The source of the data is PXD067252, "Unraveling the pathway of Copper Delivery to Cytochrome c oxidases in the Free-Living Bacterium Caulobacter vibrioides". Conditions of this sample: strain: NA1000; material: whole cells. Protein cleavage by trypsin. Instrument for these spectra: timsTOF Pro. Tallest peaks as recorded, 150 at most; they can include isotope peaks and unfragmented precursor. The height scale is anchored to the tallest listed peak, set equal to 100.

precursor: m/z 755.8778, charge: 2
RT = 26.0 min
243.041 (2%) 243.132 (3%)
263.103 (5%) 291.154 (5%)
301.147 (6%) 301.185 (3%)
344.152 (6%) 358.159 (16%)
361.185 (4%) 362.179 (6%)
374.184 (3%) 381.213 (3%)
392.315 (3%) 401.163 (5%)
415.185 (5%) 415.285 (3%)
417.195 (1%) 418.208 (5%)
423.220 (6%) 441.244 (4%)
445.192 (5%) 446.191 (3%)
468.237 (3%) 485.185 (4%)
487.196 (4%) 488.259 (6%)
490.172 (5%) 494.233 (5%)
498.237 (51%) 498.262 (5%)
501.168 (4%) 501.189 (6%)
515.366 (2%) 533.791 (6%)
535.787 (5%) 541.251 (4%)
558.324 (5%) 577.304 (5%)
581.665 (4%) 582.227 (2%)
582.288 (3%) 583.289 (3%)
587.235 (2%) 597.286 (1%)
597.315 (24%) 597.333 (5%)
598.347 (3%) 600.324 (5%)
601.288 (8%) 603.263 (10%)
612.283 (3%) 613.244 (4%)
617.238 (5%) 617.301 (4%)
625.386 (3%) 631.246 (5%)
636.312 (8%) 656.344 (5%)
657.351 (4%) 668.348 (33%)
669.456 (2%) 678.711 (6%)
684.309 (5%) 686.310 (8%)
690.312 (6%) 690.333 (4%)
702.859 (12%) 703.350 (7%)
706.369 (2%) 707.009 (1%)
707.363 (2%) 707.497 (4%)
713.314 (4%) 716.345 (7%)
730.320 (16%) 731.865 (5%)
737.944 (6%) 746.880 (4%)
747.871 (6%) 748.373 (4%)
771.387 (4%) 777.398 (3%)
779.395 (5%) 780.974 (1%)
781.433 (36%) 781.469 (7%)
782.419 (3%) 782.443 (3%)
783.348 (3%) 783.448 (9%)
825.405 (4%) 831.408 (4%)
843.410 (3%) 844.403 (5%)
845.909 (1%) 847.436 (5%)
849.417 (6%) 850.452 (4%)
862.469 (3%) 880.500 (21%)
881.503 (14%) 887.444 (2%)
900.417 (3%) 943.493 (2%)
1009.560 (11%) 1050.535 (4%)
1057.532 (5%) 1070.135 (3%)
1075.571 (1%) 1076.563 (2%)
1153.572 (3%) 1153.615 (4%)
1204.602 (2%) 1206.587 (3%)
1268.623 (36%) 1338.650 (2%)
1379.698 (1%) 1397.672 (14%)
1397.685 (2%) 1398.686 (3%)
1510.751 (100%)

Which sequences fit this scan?
IEDSGEVLAVHADR, probability 99%

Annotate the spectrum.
{"361.19": "y3", "498.24": "y4", "597.32": "y5", "668.35": "y6", "781.43": "y7", "880.50": "y8", "1009.56": "y9", "533.79": "y10^2+", "1153.62": "y11", "577.30": "y11^2+", "1268.62": "y12", "1397.67": "y13", "243.13": "b2", "358.16": "b3", "445.19": "b4", "631.25": "b6", "730.32": "b7", "843.41": "b8", "344.15": "y3-NH3", "690.33": "y13-H2O^2+", "613.24": "b6-H2O", "825.41": "b8-H2O", "417.20": "a4", "603.26": "a6", "746.88": "prec-H2O^2+", "1510.75": "prec", "782.44": "y7 iso1", "881.50": "y8 iso1", "1398.69": "y13 iso1"}

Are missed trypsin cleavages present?
No site was missed.

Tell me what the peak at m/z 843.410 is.
The ion at m/z 843.410 is b8, corresponding to the first 8 residues (IEDSGEVL), charge 1+.

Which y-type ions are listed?
y3, y4, y5, y6, y7, y8, y9, y10, y11, y12 and y13.